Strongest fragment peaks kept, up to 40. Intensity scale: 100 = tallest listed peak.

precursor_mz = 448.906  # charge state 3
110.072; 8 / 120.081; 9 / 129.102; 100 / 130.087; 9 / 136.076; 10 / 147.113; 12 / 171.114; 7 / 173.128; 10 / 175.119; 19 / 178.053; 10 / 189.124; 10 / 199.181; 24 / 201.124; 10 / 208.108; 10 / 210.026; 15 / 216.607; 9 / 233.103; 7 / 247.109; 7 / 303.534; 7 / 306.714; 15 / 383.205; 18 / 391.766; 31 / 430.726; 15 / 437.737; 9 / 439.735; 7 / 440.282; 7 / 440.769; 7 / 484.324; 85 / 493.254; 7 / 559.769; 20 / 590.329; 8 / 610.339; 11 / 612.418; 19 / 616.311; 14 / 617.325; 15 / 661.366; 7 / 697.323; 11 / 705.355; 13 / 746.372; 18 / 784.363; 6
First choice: LLDEKEAEIER (prob. 99%)
Modified residues: none
Calculated monoisotopic mass: 1343.6933 Da
Cleavages seen: 6 of 10
Observed mass: 1343.696 Da
Stretches of unproven order: D3-E4, A7-E10
Assigned peaks: 175.119 y1; 617.325 y5; 746.372 y6; 437.737 y7++; 559.769 y9++; 616.311 y10++; 493.254 y8-H2O++; 199.181 a2

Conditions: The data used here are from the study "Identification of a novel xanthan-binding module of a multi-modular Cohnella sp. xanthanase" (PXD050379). The origin of the sample is Cohnella sp. The sample was digested using trypsin. Fragmentation: HCD; instrument: Q Exactive HF.